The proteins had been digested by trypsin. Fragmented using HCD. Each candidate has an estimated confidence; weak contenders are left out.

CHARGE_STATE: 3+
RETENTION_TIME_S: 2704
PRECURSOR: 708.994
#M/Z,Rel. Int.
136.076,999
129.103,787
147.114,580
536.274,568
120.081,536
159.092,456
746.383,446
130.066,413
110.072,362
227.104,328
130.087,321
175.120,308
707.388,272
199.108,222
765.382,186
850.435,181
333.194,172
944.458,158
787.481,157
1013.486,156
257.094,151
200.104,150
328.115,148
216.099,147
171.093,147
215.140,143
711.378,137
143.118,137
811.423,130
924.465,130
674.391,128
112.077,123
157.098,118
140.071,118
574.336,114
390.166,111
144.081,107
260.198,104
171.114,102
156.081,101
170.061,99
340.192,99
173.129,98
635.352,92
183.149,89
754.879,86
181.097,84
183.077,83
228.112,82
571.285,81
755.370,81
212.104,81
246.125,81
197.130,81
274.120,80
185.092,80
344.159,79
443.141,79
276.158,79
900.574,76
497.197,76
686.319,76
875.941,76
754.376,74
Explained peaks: y1 (147.114) | y2 (276.158) | y4 (536.274) | y7 (850.435) | b2 (216.099) | b3 (344.159) | b6 (571.285) | b7 (686.319) | y1-H2O (129.103) | y1-NH3 (130.087) | y2-NH3(2+) (130.066) | y6-NH3 (746.383) | internal DPD (328.115) | internal PYE (390.166) | internal DPDD (443.141) | imm. Y (136.076)
Best candidate: TNQAGVDPDDVYSQVPYEK
Estimated probability: 0.99
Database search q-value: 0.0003
Measured neutral mass: 2123.960 Da
Order not fixed by the main ion series: T1-N2, A4-V6, P8-Y12, S13-V15, P16-Y17